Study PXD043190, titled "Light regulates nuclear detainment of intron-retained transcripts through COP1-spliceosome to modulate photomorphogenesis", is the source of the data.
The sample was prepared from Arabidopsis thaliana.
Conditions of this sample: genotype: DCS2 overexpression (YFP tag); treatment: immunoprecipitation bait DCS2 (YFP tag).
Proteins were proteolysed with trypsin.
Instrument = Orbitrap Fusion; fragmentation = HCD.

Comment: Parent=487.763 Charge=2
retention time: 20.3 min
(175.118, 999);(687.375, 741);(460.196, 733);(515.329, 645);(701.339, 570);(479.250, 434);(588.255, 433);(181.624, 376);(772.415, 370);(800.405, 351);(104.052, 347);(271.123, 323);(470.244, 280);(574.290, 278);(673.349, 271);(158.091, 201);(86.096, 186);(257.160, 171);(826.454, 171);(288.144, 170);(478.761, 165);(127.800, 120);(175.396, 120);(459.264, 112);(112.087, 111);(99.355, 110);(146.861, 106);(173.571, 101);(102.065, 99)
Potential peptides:
#1 MRGDQLVR | 0.98
Formula: C39H71N15O12S
Explained intensity: 78%
Backbone bonds with an ion: 5 of 7
Neutral mass: 973.511 Da
Residues the ladder does not order: M1-R2, G3-D4
Identified fragments:
- Imm-L/I, 86.096
- Imm-M, 104.052
- Imm-R-NH3, 112.087
- y1-NH3, 158.091
- y1, 175.118
- y2-NH3, 257.160
- b2-NH3, 271.123
- b2, 288.144
- b4, 460.196
- prec-H2O(2+), 478.761
- prec-NH3(2+), 479.250
- y4, 515.329
- b5, 588.255
- y6, 687.375
- b6, 701.339
- a7, 772.415
- b7, 800.405
- y7-NH3, 826.454